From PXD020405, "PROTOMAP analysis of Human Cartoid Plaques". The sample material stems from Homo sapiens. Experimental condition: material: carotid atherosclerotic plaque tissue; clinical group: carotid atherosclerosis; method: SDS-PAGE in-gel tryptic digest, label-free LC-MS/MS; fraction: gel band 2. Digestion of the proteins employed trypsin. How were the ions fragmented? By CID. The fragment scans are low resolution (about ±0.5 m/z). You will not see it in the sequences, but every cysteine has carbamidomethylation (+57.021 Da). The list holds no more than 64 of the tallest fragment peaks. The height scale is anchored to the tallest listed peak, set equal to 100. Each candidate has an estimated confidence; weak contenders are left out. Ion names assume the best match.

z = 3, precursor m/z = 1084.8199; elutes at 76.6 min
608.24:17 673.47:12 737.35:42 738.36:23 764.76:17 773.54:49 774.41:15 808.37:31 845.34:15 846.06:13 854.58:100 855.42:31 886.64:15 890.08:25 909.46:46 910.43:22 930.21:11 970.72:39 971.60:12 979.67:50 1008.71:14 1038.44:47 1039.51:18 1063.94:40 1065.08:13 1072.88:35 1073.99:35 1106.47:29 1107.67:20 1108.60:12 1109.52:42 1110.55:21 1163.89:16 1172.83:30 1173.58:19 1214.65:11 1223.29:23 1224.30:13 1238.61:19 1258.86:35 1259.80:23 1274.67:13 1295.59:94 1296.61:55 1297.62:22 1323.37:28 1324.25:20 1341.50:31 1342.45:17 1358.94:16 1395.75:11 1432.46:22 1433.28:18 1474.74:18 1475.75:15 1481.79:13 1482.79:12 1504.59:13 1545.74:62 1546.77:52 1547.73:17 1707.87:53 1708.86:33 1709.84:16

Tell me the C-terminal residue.
R = arginine.

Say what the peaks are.
y6 608.24
y7 737.35
y7 isotope 738.36
b15^2 773.54
y8 808.37
y17^2 854.58
b17^2 886.64
y18^2 890.08
y9 909.46
y9 isotope 910.43
b18^2 930.21
b19-H2O^2 970.72
b19^2 979.67
y10 1038.44
y10 isotope 1039.51
b21^2 1072.88
y22^2 1073.99
b10 1106.47
y11 1109.52
y11 isotope 1110.55
b23^2 1172.83
y24^2 1173.58
b24^2 1223.29
y12 1238.61
b25^2 1258.86
b12 1274.67
y13 1295.59
y13 isotope 1296.61
b26^2 1323.37
y27^2 1341.50
b27^2 1358.94
b28^2 1432.46
b14 1474.74
b14 isotope 1475.75
y15 1481.79
y15 isotope 1482.79
b30^2 1504.59
b15 1545.74
b15 isotope 1546.77
y17 1707.87
y17 isotope 1708.86

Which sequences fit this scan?
GQEEQPTHQAPAEAAPESVGEAETAEAM[Oxidation]GSAR 99%

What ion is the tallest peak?
The peak at m/z 854.58 belongs to y17^2, i.e. the last 17 residues (PESVGEAETAEAMGSAR), charge 2+.